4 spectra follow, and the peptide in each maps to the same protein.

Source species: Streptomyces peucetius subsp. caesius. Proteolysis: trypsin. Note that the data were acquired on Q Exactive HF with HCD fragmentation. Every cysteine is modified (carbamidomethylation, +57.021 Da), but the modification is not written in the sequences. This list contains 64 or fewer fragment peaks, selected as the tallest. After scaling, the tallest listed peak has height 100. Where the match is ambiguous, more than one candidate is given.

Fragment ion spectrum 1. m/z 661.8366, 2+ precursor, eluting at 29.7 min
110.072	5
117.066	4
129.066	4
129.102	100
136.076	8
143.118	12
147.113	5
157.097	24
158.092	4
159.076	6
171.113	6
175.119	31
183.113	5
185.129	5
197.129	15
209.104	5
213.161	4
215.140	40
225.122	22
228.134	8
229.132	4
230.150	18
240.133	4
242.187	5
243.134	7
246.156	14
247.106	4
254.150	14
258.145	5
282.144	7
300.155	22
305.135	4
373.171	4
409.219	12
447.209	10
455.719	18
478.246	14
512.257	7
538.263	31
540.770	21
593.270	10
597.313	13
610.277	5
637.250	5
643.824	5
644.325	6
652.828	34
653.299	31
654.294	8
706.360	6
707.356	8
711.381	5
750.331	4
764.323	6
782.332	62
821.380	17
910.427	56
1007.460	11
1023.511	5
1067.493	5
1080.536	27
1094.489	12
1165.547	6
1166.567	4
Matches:
1. ELGLKEDEYAR	99%
Ion assignments: immonium Y = 136.076, LG-CO internal = 143.118, y1-NH3 = 158.092, LG internal = 171.113, y1 = 175.119, a2 = 215.140, b2-H2O = 225.122, y2-NH3 = 229.132, KE-CO internal = 230.150, KE-H2O internal = 240.133, LK internal = 242.187, b2 = 243.134, y2 = 246.156, KE internal = 258.145, b3-H2O = 282.144, b3 = 300.155, KED internal = 373.171, y3 = 409.219, y7-NH3++ = 447.209, y7++ = 455.719, y8++ = 512.257, y4 = 538.263, y9++ = 540.770, y10++ = 597.313, precursor-H2O++ = 652.828, y6-H2O = 764.323, y6 = 782.332, y7 = 910.427, y8 = 1023.511, y9 = 1080.536
Apparently also in the isolation window: GVASGQDIDTAMR, charge 2, m/z 660.82; its peaks: b2 = 157.097, b3 = 228.134, y4 = 478.246, y5 = 593.270, y6 = 706.360, y7 = 821.380

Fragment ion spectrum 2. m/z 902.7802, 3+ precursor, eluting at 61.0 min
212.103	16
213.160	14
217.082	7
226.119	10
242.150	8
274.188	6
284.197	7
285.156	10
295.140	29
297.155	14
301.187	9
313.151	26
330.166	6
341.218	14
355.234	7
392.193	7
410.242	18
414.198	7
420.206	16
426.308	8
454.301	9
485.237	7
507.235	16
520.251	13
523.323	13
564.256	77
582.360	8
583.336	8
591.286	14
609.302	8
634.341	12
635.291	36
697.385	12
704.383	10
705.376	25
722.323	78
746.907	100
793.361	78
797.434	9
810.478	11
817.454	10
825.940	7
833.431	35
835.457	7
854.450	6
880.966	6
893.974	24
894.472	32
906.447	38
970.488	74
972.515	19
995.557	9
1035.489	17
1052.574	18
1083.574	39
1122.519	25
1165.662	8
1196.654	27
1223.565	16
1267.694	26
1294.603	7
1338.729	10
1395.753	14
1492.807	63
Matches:
1. LVAGIQDLGGAGLSCATSELASAGSGGMR	99%
Ion assignments: b2 = 213.160, AGI internal = 242.150, b3 = 284.197, SEL internal = 330.166, b4 = 341.218, GIQD internal = 414.198, y4 = 420.206, a5 = 426.308, b5 = 454.301, y5 = 507.235, y6 = 564.256, b6 = 582.360, y7 = 635.291, b7 = 697.385, y8 = 722.323, y9 = 793.361, b8 = 810.478, y10 = 906.447, b11 = 995.557, y11 = 1035.489, b12 = 1052.574, y12 = 1122.519, b13 = 1165.662, y13 = 1223.565, y14 = 1294.603

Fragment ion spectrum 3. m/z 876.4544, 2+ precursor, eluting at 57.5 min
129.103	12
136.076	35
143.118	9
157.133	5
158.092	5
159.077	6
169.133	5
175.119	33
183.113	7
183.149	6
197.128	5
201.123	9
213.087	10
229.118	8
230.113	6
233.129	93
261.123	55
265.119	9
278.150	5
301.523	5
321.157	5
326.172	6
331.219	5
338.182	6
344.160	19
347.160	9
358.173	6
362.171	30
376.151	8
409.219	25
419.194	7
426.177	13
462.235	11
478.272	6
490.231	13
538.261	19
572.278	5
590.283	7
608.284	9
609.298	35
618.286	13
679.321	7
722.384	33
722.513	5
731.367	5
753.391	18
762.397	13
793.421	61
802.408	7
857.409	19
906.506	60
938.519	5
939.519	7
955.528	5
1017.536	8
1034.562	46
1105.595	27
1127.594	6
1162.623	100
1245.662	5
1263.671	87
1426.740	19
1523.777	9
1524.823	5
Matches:
1. LDPYTGAQLALAEAYR	99%
Ion assignments: immonium Y = 136.076, y1-NH3 = 158.092, TG internal = 159.077, y1 = 175.119, a2 = 201.123, DP internal = 213.087, b2 = 229.118, TGA internal = 230.113, PY-CO internal = 233.129, PY internal = 261.123, YT internal = 265.119, y2-NH3 = 321.157, b3 = 326.172, y2 = 338.182, PYT-H2O internal = 344.160, TGAQ internal = 358.173, PYT internal = 362.171, DPY internal = 376.151, y3 = 409.219, PYTG internal = 419.194, PYTGA internal = 490.231, y4 = 538.261, b5-H2O = 572.278, b5 = 590.283, y5 = 609.298, PYTGAQ internal = 618.286, y6 = 722.384, y14-H2O++ = 753.391, y14++ = 762.397, y7 = 793.421, y8 = 906.506, y9-NH3 = 1017.536, y9 = 1034.562, y10 = 1105.595, y11 = 1162.623, y12-H2O = 1245.662, y12 = 1263.671, y13 = 1426.740, y14 = 1523.777

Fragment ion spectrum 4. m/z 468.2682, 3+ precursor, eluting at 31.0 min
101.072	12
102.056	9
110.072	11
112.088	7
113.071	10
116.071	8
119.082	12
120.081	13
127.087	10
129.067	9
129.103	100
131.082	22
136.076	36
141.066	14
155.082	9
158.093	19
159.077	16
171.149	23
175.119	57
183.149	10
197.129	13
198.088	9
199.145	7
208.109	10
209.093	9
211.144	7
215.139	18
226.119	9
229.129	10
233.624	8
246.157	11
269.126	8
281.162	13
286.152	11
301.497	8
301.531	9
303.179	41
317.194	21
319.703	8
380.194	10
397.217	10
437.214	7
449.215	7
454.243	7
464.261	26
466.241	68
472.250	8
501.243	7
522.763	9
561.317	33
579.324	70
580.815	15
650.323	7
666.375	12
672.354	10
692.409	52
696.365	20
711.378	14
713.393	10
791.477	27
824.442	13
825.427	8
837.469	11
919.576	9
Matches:
1. ASGPGNKVILYGAR	99%
Ion assignments: GA-CO internal = 101.072, immonium R-NH3 = 112.088, GP-CO internal = 127.087, GA internal = 129.067, a2 = 131.082, immonium Y = 136.076, b2-H2O = 141.066, GP internal = 155.082, y1-NH3 = 158.093, b2 = 159.077, y1 = 175.119, b3-H2O = 198.088, y2-NH3 = 229.129, y4++ = 233.624, y2 = 246.157, PGN internal = 269.126, y3-NH3 = 286.152, y3 = 303.179, PGNK internal = 397.217, y4-NH3 = 449.215, y4 = 466.241, y5 = 579.324, y13++ = 666.375, y6 = 692.409, b8 = 711.378, y7 = 791.477, y8 = 919.576

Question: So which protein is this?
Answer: Phosphoribosylformylglycinamidine synthase subunit PurL (purL, A0ABY6I7X6).

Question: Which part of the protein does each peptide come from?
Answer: ELGLKEDEYAR (21-31), ASGPGNKVILYGAR (208-221), LVAGIQDLGGAGLSCATSELASAGSGGMR (272-300), LDPYTGAQLALAEAYR (481-496).

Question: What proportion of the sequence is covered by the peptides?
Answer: The coverage comes to 70 of 749 residues, or 9%.